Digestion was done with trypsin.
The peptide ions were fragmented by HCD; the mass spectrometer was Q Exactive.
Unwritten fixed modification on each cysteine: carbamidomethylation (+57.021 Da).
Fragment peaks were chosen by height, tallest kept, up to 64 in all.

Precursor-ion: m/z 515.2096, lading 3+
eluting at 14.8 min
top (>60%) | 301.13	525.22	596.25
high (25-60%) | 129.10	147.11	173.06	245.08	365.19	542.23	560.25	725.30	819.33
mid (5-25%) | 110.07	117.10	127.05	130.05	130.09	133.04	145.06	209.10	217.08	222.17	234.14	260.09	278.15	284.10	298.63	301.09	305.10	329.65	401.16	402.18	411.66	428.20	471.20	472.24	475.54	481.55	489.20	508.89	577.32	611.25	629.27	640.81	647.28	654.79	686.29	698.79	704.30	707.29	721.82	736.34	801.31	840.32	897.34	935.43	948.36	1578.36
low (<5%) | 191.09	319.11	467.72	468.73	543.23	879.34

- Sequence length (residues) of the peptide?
  Peptide length = 14 residues.

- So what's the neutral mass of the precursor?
  Neutral mass: 1542.607 Da; formula: (m/z − 1.00728) × 3.

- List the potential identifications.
  YHTSASGDEACSMK (0.98)

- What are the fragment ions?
  y1 (147.11) | y2 (278.15) | y3 (365.19) | y4 (525.22) | y5 (596.25) | y5(2+) (298.63) | y6 (725.30) | y7 (840.32) | y8 (897.34) | b2 (301.13) | b3 (402.18) | b4 (489.20) | b5 (560.25) | b6 (647.28) | b7 (704.30) | b8 (819.33) | b9 (948.36) | y1-H2O (129.10) | y1-NH3 (130.09) | y6-H2O (707.29) | y7-H2O(2+) (411.66) | y8-H2O (879.34) | b4-H2O (471.20) | b5-H2O (542.23) | b6-H2O (629.27) | b7-H2O (686.29) | b8-H2O (801.31) | b8-H2O(2+) (401.16) | internal SG-H2O (127.05) | internal SG (145.06) | internal GD (173.06) | internal DE-CO (217.08) | internal DE (245.08) | internal SGD (260.09) | internal ACS-H2O (301.09) | internal ACS (319.11) | H immonium (110.07) | C(cam) immonium (133.04)

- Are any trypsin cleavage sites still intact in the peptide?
  None.